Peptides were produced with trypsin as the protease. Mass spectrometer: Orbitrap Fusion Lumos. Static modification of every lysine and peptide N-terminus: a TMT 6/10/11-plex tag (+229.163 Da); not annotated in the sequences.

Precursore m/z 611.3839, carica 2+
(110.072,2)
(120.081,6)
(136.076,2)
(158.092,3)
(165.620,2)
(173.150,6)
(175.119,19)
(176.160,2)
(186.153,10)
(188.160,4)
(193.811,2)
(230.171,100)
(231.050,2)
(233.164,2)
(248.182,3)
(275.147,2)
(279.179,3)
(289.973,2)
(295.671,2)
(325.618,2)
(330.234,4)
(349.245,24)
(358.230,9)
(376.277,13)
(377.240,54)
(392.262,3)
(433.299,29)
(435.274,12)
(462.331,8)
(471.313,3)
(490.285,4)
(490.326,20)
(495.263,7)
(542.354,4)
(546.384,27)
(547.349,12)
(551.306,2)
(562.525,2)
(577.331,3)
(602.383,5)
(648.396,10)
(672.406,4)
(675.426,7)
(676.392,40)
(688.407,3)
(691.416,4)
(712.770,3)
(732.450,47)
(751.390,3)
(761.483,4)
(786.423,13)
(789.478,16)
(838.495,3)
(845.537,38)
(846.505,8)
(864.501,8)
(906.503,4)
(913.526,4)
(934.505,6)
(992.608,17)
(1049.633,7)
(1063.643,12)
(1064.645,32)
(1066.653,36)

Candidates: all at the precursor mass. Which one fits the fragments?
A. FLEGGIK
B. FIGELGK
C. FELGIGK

Option B, FIGELGK. b and y ion matches: 8 for A, 12 for B and 8 for C.

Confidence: 0.99
Ion assignments:
m/z 376.277: y_1
m/z 433.299: y_2
m/z 546.384: y_3
m/z 675.426: y_4
m/z 732.450: y_5
m/z 845.537: y_6
m/z 377.240: b_1
m/z 490.326: b_2
m/z 547.349: b_3
m/z 676.392: b_4
m/z 789.478: b_5
m/z 846.505: b_6
m/z 349.245: a_1
m/z 462.331: a_2
m/z 648.396: a_4
m/z 761.483: a_5
m/z 602.383: parent-H2O++
m/z 120.081: immonium F
m/z 230.171: tag ion